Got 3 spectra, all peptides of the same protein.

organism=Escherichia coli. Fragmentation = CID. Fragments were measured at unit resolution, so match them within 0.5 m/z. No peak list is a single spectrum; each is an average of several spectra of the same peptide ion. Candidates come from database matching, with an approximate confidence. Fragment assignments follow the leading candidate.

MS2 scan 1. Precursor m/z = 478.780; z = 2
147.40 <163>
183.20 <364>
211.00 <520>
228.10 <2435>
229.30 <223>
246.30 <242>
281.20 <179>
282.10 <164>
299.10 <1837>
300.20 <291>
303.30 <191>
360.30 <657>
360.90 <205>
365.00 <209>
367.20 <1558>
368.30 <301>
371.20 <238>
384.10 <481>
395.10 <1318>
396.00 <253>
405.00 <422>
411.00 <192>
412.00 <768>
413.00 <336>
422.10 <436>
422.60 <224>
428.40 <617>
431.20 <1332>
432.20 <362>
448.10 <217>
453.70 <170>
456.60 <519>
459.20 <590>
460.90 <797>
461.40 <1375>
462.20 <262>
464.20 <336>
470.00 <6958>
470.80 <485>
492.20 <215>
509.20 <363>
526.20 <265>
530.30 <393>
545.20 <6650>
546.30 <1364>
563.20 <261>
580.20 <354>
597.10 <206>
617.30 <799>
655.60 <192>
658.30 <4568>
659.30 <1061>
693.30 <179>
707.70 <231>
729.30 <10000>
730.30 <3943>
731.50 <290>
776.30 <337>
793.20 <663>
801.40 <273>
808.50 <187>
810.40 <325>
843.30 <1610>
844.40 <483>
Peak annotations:
y4: 431.20
y5: 545.20
y6: 658.30
y7: 729.30
y8: 843.30
b2: 228.10
b3: 299.10
b5: 526.20
b8: 810.40
b2-NH3: 211.00
b4-NH3: 395.10
b5-NH3: 509.20
b6-NH3: 580.20
b7-H2O: 693.30
parent-H2O++: 470.00
b4-NH3 iso1: 396.00
y4 iso1: 432.20
y5 iso1: 546.30
y6 iso1: 659.30
y7 iso1: 730.30
y8 iso1: 844.40
Ranking:
  INALNANVK: 0.99

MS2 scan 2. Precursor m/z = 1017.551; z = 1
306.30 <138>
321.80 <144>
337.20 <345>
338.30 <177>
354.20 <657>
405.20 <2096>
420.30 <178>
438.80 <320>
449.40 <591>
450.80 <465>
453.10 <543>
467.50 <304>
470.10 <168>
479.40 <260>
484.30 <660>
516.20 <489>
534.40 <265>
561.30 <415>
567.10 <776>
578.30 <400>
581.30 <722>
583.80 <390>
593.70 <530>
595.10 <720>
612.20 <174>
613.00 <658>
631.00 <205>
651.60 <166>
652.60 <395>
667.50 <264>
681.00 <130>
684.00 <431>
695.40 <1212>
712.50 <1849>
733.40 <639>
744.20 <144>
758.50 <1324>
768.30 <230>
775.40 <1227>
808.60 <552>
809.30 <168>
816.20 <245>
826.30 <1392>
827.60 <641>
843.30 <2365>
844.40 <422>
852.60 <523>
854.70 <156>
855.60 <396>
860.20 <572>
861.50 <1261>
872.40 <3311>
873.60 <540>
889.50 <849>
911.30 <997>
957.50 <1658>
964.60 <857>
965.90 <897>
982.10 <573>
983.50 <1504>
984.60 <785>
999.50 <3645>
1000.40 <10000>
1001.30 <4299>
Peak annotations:
y3: 405.20
y6: 775.40
y7: 889.50
b6: 712.50
b7: 843.30
y7-NH3: 872.40
parent-H2O: 999.50
parent-NH3: 1000.40
b7 iso1: 844.40
y7-NH3 iso1: 873.60
Ranking:
  KNQLEVMR: 0.99

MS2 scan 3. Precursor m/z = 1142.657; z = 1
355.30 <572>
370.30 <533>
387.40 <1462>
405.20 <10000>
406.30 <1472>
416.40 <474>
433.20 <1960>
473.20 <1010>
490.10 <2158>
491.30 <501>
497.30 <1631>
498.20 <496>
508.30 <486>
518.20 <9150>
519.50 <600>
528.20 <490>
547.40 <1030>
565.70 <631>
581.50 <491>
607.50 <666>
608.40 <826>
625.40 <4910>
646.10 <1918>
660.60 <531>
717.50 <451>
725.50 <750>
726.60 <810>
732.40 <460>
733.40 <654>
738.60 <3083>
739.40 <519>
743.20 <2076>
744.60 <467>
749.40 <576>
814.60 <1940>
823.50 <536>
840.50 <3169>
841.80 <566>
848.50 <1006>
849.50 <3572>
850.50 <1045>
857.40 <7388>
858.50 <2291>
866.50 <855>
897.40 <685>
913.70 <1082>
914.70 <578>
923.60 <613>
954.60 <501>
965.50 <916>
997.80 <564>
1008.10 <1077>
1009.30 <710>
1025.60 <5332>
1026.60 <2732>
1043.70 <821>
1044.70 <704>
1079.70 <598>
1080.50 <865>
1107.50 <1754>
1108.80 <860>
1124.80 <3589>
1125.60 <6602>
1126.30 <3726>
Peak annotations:
y5: 497.30
y6: 625.40
y7: 738.60
y8: 866.50
b3: 405.20
b4: 518.20
b7: 857.40
b9: 1025.60
y8-NH3: 849.50
parent-H2O: 1124.80
parent-NH3: 1125.60
b3 iso1: 406.30
y5 iso1: 498.20
y7 iso1: 739.40
y8-NH3 iso1: 850.50
b7 iso1: 858.50
b9 iso1: 1026.60
Ranking:
  IYQLKPNPAV: 0.99

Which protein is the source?
Malate synthase A (aceB, P08997).

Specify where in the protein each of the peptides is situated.
INALNANVK (104-112), IYQLKPNPAV (153-162), KNQLEVMR (387-394).

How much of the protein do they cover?
Residues covered: 27; residues in the protein: 533; coverage: 5%.